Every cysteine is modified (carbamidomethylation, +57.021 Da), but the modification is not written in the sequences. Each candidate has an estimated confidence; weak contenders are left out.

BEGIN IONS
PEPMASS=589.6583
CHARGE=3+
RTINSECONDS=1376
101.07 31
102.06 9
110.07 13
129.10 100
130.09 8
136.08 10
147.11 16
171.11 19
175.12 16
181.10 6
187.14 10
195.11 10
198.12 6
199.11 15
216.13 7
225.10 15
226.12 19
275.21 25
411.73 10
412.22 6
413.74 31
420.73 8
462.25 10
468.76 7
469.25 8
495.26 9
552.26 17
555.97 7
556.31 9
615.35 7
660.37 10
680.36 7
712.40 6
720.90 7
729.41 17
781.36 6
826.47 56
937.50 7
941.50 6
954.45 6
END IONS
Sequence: TPQSVTAKQPPEIDKK
Probability: 0.90
Modified residues: none
Monoisotopic mass: 1765.9574 Da
Cleavages seen: 7 of 15
Precursor neutral mass: 1765.953 Da
Order not shown by the fragments: S4-Q9, P11-D14
Peak assignments: 129.10 y1-18, 826.47 y7, 101.07 imm Q, 413.74 y7^2, 275.21 y2, 226.12 internal PQ, 171.11 a2, 729.41 y6, 552.26 internal PPEID, 147.11 y1, 199.11 b2, 462.25 b9-18^2, 195.11 internal PP, 495.26 b5-18, 556.31 y15^3 M+1, 102.06 imm E, 469.25 y8-17^2, 130.09 y1-17, 468.76 y8-18^2, 720.90 y13^2, 680.36 b13-18^2, 937.50 y8-17, 555.97 y15^3, 941.50 b9, 198.12 internal PQ-28, 181.10 b2-18, 412.22 internal PQSV

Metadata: The sample was sourced from Homo sapiens. The sample: method: strong cation exchange fractionation; extract: strong cation exchange peptide fraction; fraction: SCX fraction 5. The digesting enzyme was trypsin. Fragmentation was done with HCD.